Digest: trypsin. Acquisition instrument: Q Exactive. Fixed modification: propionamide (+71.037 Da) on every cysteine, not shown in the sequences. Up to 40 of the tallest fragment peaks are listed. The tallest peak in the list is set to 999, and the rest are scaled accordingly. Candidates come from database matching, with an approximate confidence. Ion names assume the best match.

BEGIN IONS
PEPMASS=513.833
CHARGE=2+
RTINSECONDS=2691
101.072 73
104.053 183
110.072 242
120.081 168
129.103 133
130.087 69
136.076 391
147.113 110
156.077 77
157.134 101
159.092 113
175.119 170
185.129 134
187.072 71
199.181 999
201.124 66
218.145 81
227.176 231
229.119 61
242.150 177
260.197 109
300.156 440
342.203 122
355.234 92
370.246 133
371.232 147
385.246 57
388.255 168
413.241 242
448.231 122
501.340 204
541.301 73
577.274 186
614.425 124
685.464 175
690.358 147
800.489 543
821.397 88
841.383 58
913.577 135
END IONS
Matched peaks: 300.156 is b3, 413.241 is b4, 913.577 is y8, 129.103 is y1-H2O, 614.425 is y5, 147.113 is y1, 260.197 is y2, 355.234 is LQI internal, 541.301 is b5, 101.072 is Q immonium, 130.087 is y1-NH3, 201.124 is a2, 229.119 is b2, 385.246 is a4
Peptide: IDALQILLK (99%)
Modifications: none
Molecular formula: C48H87N11O13
Matched intensity: 25%
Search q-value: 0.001
Precursor neutral mass: 1025.651 Da